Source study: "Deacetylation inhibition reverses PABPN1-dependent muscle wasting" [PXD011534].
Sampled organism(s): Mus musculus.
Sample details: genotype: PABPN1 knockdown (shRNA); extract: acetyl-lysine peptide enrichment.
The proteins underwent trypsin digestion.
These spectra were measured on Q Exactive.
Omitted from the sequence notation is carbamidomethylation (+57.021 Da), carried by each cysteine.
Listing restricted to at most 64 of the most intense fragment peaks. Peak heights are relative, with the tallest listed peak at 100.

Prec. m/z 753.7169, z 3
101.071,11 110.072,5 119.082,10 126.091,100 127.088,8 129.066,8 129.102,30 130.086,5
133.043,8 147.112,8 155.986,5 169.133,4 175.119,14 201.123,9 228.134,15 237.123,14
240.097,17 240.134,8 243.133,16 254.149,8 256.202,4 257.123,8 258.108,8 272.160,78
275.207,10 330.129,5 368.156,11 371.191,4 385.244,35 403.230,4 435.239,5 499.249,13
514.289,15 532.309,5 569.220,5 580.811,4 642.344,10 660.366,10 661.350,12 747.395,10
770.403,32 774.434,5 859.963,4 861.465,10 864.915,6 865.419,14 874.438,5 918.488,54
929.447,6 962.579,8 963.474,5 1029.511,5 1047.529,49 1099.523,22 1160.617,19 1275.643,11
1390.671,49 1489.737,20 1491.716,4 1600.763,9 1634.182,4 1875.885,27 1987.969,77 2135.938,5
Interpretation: TK[+42.0106]LEQQVDDLEGSLEQEKK, 0.85; else [+42.0106]-TKLEQQVDDLEGSLEQEKK, 0.15
Formula: C95H159N25O38; Theoretical neutral mass: 2258.1278 Da; Mass error: +0.5 ppm; Bonds covered: 16 of 18; Order not fixed by the main ion series: T1-K2, Q16-E17
Labelled peaks for the leading candidate: y1 147.112, y2 275.207, y4 532.309, y5 661.350, y6 774.434, y7 861.465, y8 918.488, y9 1047.529, y10 1160.617, y10++ 580.811, y11 1275.643, y12 1390.671, y13 1489.737, y17 1987.969, b2 272.160, b3 385.244, b4 514.289, b5 642.344, b6 770.403, b7++ 435.239, b9 1099.523, y1-H2O 129.102, y1-NH3 130.086, y9-H2O 1029.511, y14-NH3 1600.763, y15-NH3++ 864.915, b2-H2O 254.149, int(SL) 201.123, int(QV) 228.134, int(EQ-H2O) 240.097, int(LE) 243.133, int(QQ) 257.123, int(EQ) 258.108, int(VDD) 330.129, int(LEQ) 371.191, int(LEQQ) 499.249, Imm-Q 101.071, Imm-K(ac)-NH3 126.091